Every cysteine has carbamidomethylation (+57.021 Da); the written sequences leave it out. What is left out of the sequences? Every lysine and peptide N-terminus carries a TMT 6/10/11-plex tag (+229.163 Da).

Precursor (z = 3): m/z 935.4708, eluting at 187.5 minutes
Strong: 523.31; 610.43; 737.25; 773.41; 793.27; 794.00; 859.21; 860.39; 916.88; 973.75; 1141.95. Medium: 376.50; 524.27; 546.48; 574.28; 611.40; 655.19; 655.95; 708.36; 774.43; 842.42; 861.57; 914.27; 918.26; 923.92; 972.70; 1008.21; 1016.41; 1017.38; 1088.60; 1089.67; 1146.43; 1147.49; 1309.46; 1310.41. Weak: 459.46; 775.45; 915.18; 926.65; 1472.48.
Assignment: AEDYPIDLYYLMDLSYSM(ox)K (0.90)
Modifications: oxidation on M18; Elemental formula: C123[13C]8H196N22[15N]2O39S2; Calculated mass: 2803.3742 Da; Share of listed intensity explained: 61%; Cleavages seen: 12 of 18; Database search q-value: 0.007; Protein match: Integrin beta-1 (Itgb1, P09055); Residues: 138-156; Taxon: Mus musculus; Stretches of unproven order: A1-Y4, P5-I6, D7-L8, L14-S15
Peak identities: y1 = 376.50, y2 = 523.31, y2 isotope = 524.27, y3 = 610.43, y3 isotope = 611.40, b9^2 = 655.19, b4 = 708.36, b10^2 = 737.25, y4 = 773.41, y4 isotope = 774.43, b11^2 = 793.27, y5-H2O = 842.42, b12^2 = 859.21, b13^2 = 916.88, b6 = 918.26, b15^2 = 1016.41, y7 = 1088.60, b17^2 = 1141.95, b8 = 1146.43, b8 isotope = 1147.49, b9 = 1309.46, b9 isotope = 1310.41, b10 = 1472.48

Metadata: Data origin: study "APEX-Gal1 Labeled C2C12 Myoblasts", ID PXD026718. Organism of origin: Mus musculus. Protein cleavage by trypsin. The mass spectrometer used was Orbitrap Fusion, with CID as the fragmentation method. Fragment masses are of low resolution, good to about 0.5 m/z.